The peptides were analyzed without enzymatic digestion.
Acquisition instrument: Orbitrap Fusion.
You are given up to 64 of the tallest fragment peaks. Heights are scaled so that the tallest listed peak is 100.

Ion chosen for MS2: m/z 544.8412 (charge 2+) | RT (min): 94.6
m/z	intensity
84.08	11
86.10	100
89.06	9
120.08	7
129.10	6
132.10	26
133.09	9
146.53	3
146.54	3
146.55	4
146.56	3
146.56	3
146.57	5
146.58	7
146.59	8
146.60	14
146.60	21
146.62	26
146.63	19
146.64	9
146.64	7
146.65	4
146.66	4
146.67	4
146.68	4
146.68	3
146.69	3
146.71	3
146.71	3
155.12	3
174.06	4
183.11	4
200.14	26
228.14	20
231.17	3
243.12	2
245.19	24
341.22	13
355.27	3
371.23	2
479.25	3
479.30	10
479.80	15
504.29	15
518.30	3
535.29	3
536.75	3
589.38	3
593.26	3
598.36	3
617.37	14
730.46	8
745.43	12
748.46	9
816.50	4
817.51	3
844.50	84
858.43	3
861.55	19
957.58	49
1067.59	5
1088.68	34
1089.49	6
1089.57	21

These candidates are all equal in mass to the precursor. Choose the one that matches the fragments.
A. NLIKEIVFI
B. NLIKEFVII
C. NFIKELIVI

NLIKEFVII, choice B. b and y ions matched to peaks: 8 for A, 11 for B and 5 for C.

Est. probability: 0.98
Peak assignments:
imm. K-NH3 84.08
imm. L/I 86.10
imm. F 120.08
y(1) 132.10
a(2) 200.14
b(2) 228.14
y(2) 245.19
b(3) 341.22
internal-LIK 355.27
internal-IKE 371.23
b(8)++ 479.30
internal-KEFV 504.29
internal-IKEF 518.30
b(5) 598.36
y(6)-H2O 730.46
b(6) 745.43
y(6) 748.46
a(7) 816.50
b(7) 844.50
y(7) 861.55
b(8) 957.58
precursor 1088.68